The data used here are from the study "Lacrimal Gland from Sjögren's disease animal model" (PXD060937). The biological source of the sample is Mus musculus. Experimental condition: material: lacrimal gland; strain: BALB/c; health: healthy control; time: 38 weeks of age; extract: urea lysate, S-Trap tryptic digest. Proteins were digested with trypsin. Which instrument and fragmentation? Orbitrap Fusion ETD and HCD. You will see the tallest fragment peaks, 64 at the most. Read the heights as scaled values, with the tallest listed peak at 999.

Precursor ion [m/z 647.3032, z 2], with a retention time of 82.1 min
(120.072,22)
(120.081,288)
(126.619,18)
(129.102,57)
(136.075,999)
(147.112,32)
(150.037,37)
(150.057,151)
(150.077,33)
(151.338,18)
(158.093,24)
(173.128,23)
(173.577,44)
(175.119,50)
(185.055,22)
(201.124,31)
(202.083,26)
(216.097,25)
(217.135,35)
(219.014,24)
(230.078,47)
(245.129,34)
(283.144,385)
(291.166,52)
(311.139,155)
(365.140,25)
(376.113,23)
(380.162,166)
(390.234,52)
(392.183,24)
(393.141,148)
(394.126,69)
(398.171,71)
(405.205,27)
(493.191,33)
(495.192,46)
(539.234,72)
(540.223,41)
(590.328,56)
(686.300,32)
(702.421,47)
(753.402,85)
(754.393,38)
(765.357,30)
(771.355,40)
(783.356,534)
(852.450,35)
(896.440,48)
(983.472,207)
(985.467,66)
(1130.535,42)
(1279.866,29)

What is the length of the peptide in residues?
11 amino acid residues.

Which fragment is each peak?
| m/z | ion |
|---|---|
| 147.112 | y1 |
| 291.166 | y3 |
| 390.234 | y4 |
| 539.234 | y5 |
| 686.300 | y6 |
| 783.356 | y7 |
| 392.183 | y7^2 |
| 896.440 | y8 |
| 983.472 | y9 |
| 1130.535 | y10 |
| 311.139 | b2 |
| 398.171 | b3 |
| 129.102 | y1-18 |
| 380.162 | b3-18 |
| 283.144 | a2 |
| 173.128 | SL-28 internal |
| 201.124 | SL internal |
| 217.135 | PF-28 internal |
| 245.129 | PF internal |
| 394.126 | PFC[Methylthio] internal |
| 493.191 | PFC[Methylthio]V internal |
| 120.081 | imm(F) |
| 136.075 | imm(Y) |

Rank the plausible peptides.
YFSLPFC[Methylthio]VGSK
Conf.: 99%

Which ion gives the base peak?
The peak at m/z 136.075 is imm(Y): the immonium ion of tyrosine.

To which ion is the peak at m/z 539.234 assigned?
The identity of the m/z 539.234 peak is y5: the last 5 residues (CVGSK), charge 1+.

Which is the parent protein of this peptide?
Transmembrane 9 superfamily member 3 (Tm9sf3, Q9ET30), residues 58 to 68.